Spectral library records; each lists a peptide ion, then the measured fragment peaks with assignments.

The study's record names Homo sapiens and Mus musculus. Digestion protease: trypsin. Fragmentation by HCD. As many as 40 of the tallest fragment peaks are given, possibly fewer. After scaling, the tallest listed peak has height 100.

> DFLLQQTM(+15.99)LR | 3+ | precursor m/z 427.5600
m/z=116.68 height=7
m/z=120.08 height=43 label=F immonium
m/z=129.07 height=7
m/z=129.10 height=13
m/z=130.09 height=10
m/z=131.12 height=9
m/z=147.11 height=17
m/z=171.11 height=9
m/z=175.09 height=17
m/z=175.12 height=22 label=y1
m/z=199.18 height=33
m/z=201.12 height=17
m/z=217.09 height=8
m/z=227.18 height=9
m/z=235.11 height=100 label=a2
m/z=240.10 height=11
m/z=242.15 height=17
m/z=244.17 height=12
m/z=263.10 height=38 label=b2
m/z=288.20 height=21 label=y2
m/z=299.69 height=8
m/z=314.17 height=16
m/z=324.64 height=9
m/z=346.70 height=9
m/z=347.19 height=9
m/z=355.70 height=9
m/z=376.19 height=13 label=b3
m/z=434.23 height=9
m/z=472.29 height=17 label=y4-CH4SO
m/z=513.27 height=12
m/z=536.30 height=20
m/z=583.32 height=8 label=y9++
m/z=600.34 height=12 label=y5-CH4SO
m/z=664.34 height=15 label=y5
m/z=711.39 height=8
m/z=728.40 height=10 label=y6-CH4SO
m/z=741.39 height=36
m/z=742.38 height=12
m/z=758.35 height=10
m/z=783.47 height=8
ID confidence: 0.99

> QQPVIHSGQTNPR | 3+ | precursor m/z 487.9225
m/z=110.07 height=47 label=H immonium
m/z=129.07 height=15
m/z=129.10 height=33
m/z=130.09 height=67
m/z=136.08 height=11
m/z=146.09 height=13
m/z=147.11 height=100
m/z=166.06 height=7
m/z=169.13 height=11
m/z=175.12 height=7 label=y1
m/z=187.14 height=10
m/z=197.13 height=12
m/z=212.10 height=6
m/z=239.11 height=13 label=b2-H2O
m/z=240.10 height=9 label=b2-NH3
m/z=246.18 height=21
m/z=284.10 height=13
m/z=301.13 height=38
m/z=357.21 height=11
m/z=401.71 height=7
m/z=402.88 height=8
m/z=440.22 height=8
m/z=448.72 height=9 label=y8++
m/z=460.21 height=10
m/z=469.22 height=26
m/z=470.23 height=7
m/z=479.23 height=7
m/z=481.73 height=11
m/z=481.92 height=15 label=parent-H2O+++
m/z=490.74 height=33
m/z=494.73 height=9
m/z=505.26 height=14 label=y9++
m/z=537.81 height=6
m/z=568.25 height=9
m/z=586.24 height=6
m/z=603.32 height=17 label=y11++
m/z=637.30 height=9
m/z=672.34 height=12 label=y6
m/z=759.37 height=28 label=y7
m/z=896.43 height=16 label=y8
ID confidence: 0.99

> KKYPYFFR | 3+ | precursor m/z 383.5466
m/z=110.07 height=52
m/z=115.09 height=17
m/z=120.08 height=87 label=F immonium
m/z=129.10 height=100 label=b2++
m/z=130.09 height=31
m/z=136.08 height=65 label=Y immonium
m/z=141.10 height=22
m/z=143.12 height=11
m/z=147.11 height=45
m/z=159.09 height=27
m/z=170.06 height=10
m/z=171.15 height=27
m/z=175.12 height=51 label=y1
m/z=183.15 height=15
m/z=187.09 height=9
m/z=197.13 height=11
m/z=199.18 height=20
m/z=201.12 height=14
m/z=228.13 height=11
m/z=245.13 height=10
m/z=251.15 height=9
m/z=261.66 height=11
m/z=269.68 height=15
m/z=272.17 height=10
m/z=284.17 height=11
m/z=288.20 height=10
m/z=294.18 height=16
m/z=318.18 height=13
m/z=318.41 height=9
m/z=322.19 height=18 label=y2
m/z=403.23 height=11 label=b3-NH3
m/z=466.24 height=32
m/z=469.25 height=34 label=y3
m/z=500.26 height=12
m/z=522.31 height=11
m/z=526.28 height=13
m/z=538.30 height=24
m/z=632.32 height=9 label=y4
m/z=649.37 height=14
m/z=652.32 height=27
ID confidence: 0.98

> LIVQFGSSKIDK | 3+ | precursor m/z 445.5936
m/z=117.10 height=27
m/z=120.08 height=23 label=F immonium
m/z=129.10 height=21 label=y1-H2O
m/z=130.09 height=9 label=y1-NH3
m/z=147.11 height=18 label=y1
m/z=173.13 height=6
m/z=175.12 height=6
m/z=185.16 height=16 label=internal-IV-CO
m/z=199.18 height=100 label=a2
m/z=200.14 height=6 label=internal-VQ-CO
m/z=211.11 height=17
m/z=213.16 height=6 label=internal-IV
m/z=216.13 height=5 label=internal-SK
m/z=227.17 height=24 label=b2
m/z=228.13 height=41 label=internal-VQ
m/z=231.11 height=6
m/z=262.14 height=10 label=y2
m/z=367.71 height=5 label=y7++
m/z=375.22 height=5 label=y3
m/z=436.22 height=6
m/z=441.24 height=9 label=y8++
m/z=473.27 height=5
m/z=487.75 height=6
m/z=496.26 height=32 label=y9-H2O++
m/z=496.76 height=40 label=y9-NH3++
m/z=503.32 height=5 label=y4
m/z=505.27 height=9 label=y9++
m/z=507.25 height=7
m/z=537.29 height=7
m/z=554.80 height=9 label=y10++
m/z=590.35 height=5 label=y5
m/z=620.34 height=10
m/z=677.38 height=9 label=y6
m/z=716.37 height=6
m/z=734.40 height=43 label=y7
m/z=735.38 height=17
m/z=863.45 height=9
m/z=881.47 height=86 label=y8
m/z=992.50 height=17 label=y9-NH3
m/z=1009.53 height=10 label=y9
ID confidence: 0.99

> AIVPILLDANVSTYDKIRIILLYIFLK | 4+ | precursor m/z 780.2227
m/z=110.07 height=7
m/z=120.08 height=13 label=F immonium
m/z=129.10 height=12 label=y1-H2O
m/z=136.08 height=8 label=Y immonium
m/z=147.11 height=14 label=y1
m/z=157.13 height=62 label=a2
m/z=183.15 height=51 label=internal-PI-CO
m/z=184.07 height=100
m/z=185.13 height=83 label=b2
m/z=197.13 height=6 label=internal-VP
m/z=199.18 height=10 label=internal-IL-CO
m/z=211.14 height=38 label=internal-PI
m/z=227.18 height=8 label=internal-IL
m/z=239.18 height=5
m/z=251.07 height=7
m/z=260.20 height=7 label=y2
m/z=284.20 height=15 label=b3
m/z=324.23 height=26 label=internal-PIL
m/z=407.27 height=7 label=y3
m/z=552.34 height=8 label=internal-PILLD
m/z=709.43 height=14
m/z=709.67 height=26
m/z=709.92 height=12
m/z=737.42 height=8
m/z=800.13 height=7 label=y20+++
m/z=836.50 height=5
m/z=837.82 height=15 label=y21+++
m/z=875.52 height=26 label=y22+++
m/z=906.07 height=6 label=y14++
m/z=913.22 height=6 label=y23+++
m/z=945.56 height=32 label=y24+++
m/z=956.59 height=13 label=y15++
m/z=1000.10 height=35 label=y16++
m/z=1049.64 height=10 label=y17++
m/z=1106.66 height=14 label=y18++
m/z=1142.18 height=17 label=y19++
m/z=1158.18 height=5
m/z=1199.69 height=40 label=y20++
m/z=1256.23 height=29 label=y21++
m/z=1312.78 height=26 label=y22++
ID confidence: 0.99